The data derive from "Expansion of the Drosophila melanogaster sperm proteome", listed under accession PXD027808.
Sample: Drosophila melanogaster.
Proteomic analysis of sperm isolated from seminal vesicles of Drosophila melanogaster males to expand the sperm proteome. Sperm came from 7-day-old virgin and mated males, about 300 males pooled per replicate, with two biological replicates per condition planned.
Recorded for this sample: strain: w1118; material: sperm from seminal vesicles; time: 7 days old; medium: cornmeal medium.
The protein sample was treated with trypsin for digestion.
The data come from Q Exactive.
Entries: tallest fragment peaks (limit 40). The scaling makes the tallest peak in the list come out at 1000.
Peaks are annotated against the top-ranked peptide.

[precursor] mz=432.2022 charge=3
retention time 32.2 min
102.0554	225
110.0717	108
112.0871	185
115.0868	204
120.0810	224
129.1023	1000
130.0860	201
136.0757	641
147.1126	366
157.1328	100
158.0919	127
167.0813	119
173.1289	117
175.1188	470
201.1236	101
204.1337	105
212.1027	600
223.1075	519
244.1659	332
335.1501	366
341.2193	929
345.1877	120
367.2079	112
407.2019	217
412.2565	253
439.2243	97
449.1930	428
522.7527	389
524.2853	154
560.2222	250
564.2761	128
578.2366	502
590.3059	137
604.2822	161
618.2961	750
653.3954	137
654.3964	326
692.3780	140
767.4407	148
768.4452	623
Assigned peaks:
| m/z | ion |
|---|---|
| 175.1188 | y1 +R |
| 335.1501 | y2 +C(cam) |
| 449.1930 | y3 +N |
| 578.2366 | y4 +E |
| 522.7527 | y8^2 |
| 604.2822 | y9^2 +Y |
| 407.2019 | b3 +SYR |
| 618.2961 | b5 +PN |
| 158.0919 | y1-NH3 |
| 560.2222 | y4-H2O |
| 223.1075 | a2 |
| 590.3059 | a5 |
| 102.0554 | imm E |
| 112.0871 | imm R-NH3 |
| 136.0757 | imm Y |
Candidate: SYRPNVENC(cam)R - firm, 99%
PTMs: carbamidomethylation on C9
Formula: C52H83N19O18S
Calculated mass: 1293.5884 Da
Precursor error: -2.8 ppm
Explained intensity: 44%
Bonds covered: 8 of 9
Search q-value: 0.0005
Protein: Tektin (Tektin-A, Q9V3M9)
Neutral mass: 1293.585 Da